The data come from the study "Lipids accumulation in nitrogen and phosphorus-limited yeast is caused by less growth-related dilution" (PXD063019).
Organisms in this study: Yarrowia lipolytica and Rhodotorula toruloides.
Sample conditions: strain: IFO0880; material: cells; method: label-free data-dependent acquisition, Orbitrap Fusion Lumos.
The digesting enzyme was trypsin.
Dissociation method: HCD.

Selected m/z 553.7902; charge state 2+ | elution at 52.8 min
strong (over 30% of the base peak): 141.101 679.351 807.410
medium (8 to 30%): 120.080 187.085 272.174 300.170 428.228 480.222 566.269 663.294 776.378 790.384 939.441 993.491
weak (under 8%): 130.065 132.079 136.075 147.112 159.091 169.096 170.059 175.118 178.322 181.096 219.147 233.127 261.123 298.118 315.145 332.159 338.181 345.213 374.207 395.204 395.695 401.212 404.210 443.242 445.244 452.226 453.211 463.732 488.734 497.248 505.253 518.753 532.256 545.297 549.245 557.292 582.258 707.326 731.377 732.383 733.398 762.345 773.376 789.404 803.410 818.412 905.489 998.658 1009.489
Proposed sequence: LWQLNNYR
How sure: confident, 99%
Modified residues: none | Chemical formula: C51H75N15O13 | Calculated mass: 1105.5669 Da | Share of listed intensity explained: 55% | Bond coverage: 7 of 7 | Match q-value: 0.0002
What each peak is:
136.075	imm Y
159.091	imm W
175.118	y(1)
272.174	a(2)
300.170	b(2)
315.145	internal WQ
338.181	y(2)
395.695	y(6)-NH3++
404.210	y(6)++
428.228	b(3)
452.226	y(3)
488.734	y(7)-NH3++
497.248	y(7)++
549.245	y(4)-NH3
566.269	y(4)
679.351	y(5)
790.384	y(6)-NH3
807.410	y(6)
993.491	y(7)
Likely also present: APYIMMPER, 2+, precursor 554.27. Ions: b(2) 169.096, b(3) 332.159, y(3) 401.212, b(4) 445.244, y(4) 532.256, y(5) 663.294, b(6) 707.326, y(6) 776.378, y(7) 939.441